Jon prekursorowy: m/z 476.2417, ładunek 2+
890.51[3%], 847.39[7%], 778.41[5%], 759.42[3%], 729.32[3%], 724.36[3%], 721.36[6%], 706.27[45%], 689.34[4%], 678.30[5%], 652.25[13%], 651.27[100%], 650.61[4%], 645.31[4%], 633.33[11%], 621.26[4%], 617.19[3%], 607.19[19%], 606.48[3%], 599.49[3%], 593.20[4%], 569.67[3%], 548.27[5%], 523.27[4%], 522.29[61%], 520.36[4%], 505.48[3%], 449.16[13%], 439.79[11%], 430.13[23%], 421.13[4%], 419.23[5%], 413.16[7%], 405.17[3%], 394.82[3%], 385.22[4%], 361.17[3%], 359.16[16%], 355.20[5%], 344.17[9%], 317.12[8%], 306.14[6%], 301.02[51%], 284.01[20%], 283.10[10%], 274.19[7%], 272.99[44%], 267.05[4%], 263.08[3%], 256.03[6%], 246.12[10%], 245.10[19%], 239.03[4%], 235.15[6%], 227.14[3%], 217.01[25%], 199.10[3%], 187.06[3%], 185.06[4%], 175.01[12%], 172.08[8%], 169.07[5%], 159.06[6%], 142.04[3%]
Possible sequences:
1. NWEYLAR, probability 99%
Modifications: none
Chemical formula: C44H62N12O12
Precursor error: +8.2 ppm
Intensity explained: 63%
Bonds covered: 5 of 6
Order taken from the database: N1-W2
Fragment assignments: 159.06 -> imm(W), 175.01 -> y1, 246.12 -> y2, 272.99 -> a2, 283.10 -> b2-H2O, 284.01 -> b2-NH3, 301.02 -> b2, 317.12 -> y5-H2O^2+, 359.16 -> y3, 413.16 -> b3-NH3, 430.13 -> b3, 522.29 -> y4, 523.27 -> y4 isotope, 593.20 -> b4, 633.33 -> y5-H2O, 651.27 -> y5, 652.25 -> y5 isotope, 678.30 -> a5, 706.27 -> b5

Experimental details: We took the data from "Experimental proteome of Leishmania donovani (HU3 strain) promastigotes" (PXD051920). The sample was prepared from Leishmania donovani. Sample details: strain: HU3; material: promastigote cells; time: mid-logarithmic growth phase; medium: RPMI with 10% fetal bovine serum and hemin. Proteins were proteolysed with trypsin. Tandem mass spectra were obtained on LTQ Orbitrap Velos. The fragment scans are low resolution (about ±0.5 m/z).